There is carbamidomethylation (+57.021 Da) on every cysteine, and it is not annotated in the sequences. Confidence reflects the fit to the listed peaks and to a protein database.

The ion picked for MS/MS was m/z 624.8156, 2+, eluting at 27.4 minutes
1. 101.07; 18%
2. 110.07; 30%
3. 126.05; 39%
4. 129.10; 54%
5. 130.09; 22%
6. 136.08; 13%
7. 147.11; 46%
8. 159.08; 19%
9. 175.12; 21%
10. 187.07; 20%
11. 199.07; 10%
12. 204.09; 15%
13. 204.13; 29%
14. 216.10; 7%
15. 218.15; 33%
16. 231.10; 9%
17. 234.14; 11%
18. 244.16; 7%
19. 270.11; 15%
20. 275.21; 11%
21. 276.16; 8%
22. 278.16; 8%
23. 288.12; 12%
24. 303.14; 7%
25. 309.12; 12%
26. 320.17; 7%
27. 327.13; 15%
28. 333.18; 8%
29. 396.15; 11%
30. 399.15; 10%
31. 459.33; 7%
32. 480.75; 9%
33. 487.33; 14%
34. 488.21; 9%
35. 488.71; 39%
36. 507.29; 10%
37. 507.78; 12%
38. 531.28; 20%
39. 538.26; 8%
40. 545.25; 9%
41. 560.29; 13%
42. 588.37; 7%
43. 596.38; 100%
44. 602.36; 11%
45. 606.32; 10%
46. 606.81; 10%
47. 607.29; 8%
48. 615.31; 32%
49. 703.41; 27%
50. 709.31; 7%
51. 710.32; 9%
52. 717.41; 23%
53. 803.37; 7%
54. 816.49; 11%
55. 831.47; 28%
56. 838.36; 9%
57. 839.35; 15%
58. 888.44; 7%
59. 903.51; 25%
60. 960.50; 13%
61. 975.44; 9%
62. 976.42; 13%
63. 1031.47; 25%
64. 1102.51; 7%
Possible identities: {"YRPEEAGIDAK": "almost certain, 99%"}
Modifications: none
Formula: C54H85N15O19
Theoretical neutral mass: 1247.6146 Da
Source protein: Pleckstrin homology domain containing, family A member 5 (Plekha5, E9Q6H8)
Location: 731-741
Neutral mass: 1247.617 Da
Annotation:
129.10	y1-H2O
130.09	y1-NH3
136.08	imm Y
147.11	y1
218.15	y2
303.14	b2-NH3
320.17	b2
333.18	y3
803.37	b7
1031.47	b9
1102.51	b10

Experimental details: Sample origin: Mus musculus. Sample details: strain: C57BL/6; material: jejunum enterocytes. Digest: trypsin. Peptide fragmentation: HCD.